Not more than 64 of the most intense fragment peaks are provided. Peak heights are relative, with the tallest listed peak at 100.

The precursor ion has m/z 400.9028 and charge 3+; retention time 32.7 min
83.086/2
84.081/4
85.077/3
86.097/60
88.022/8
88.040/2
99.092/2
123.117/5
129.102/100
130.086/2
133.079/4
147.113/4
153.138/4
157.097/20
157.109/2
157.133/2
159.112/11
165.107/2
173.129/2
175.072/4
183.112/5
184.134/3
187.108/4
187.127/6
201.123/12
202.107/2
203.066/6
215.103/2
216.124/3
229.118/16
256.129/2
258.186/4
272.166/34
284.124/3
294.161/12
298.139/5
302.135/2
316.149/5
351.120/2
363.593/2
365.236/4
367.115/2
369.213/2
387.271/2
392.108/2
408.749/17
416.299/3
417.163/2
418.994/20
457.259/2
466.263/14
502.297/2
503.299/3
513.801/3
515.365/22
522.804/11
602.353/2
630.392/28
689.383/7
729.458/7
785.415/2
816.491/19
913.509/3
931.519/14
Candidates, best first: {"GVLDSVDVRLK": 0.99}
Chemical formula: C52H93N15O17
Theoretical neutral mass: 1199.6874 Da
Precursor error: -0.7 ppm
Share of listed intensity explained: 73%
Bond coverage: 8 of 10
Protein's organism: Homo sapiens
Observed mass: 1199.687 Da
Explained peaks: 84.081 is K-17 immonium; 86.097 is L/I immonium; 88.040 is D immonium; 129.102 is a2; 130.086 is y1-17; 147.113 is y1; 157.097 is b2; 159.112 is int(SV-28); 175.072 is int(DS-28); 187.108 is int(SV); 201.123 is int(LD-28); 203.066 is int(DS); 215.103 is int(VD); 229.118 is int(LD); 258.186 is y4(2+); 284.124 is int(DSV-18); 298.139 is int(LDS-18); 302.135 is int(DSV); 316.149 is int(LDS); 365.236 is y6(2+); 408.749 is y7(2+); 416.299 is y3; 417.163 is int(DSVD); 457.259 is y8-18(2+); 466.263 is y8(2+); 513.801 is y9-18(2+); 515.365 is y4; 522.804 is y9(2+); 630.392 is y5; 729.458 is y6; 816.491 is y7; 913.509 is y8-18; 931.519 is y8

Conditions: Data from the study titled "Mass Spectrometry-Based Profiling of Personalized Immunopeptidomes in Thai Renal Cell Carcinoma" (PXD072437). The sample was prepared from Homo sapiens. Conditions of this sample: material: kidney tumour tissue; clinical group: renal cell carcinoma; extract: HLA class I immunopeptides (W6/32 immunoprecipitation); fraction: 4. Which protease was used? None; the peptides were measured undigested. Acquisition was done on Q Exactive HF.